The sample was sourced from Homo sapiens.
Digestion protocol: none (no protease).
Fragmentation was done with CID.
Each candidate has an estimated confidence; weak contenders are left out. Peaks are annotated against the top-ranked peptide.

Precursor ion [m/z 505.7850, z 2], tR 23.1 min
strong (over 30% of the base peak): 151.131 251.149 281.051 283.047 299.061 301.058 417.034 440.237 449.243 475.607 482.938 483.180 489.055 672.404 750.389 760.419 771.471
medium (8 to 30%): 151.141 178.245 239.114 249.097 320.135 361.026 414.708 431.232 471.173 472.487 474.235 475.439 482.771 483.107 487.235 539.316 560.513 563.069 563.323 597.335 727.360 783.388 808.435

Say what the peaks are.
760.419 is y7, 449.243 is y8++ +H, 251.149 is b2 +IH, 808.435 is b7, 440.237 is b8++ +A, 431.232 is b8-H2O++

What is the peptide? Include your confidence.
* IHVDSQKAL - 98%

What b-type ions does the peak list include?
b2, b7 and b8.

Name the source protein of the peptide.
RNA polymerase II-associated protein 3 (RPAP3, Q9H6T3), residues 126 to 134.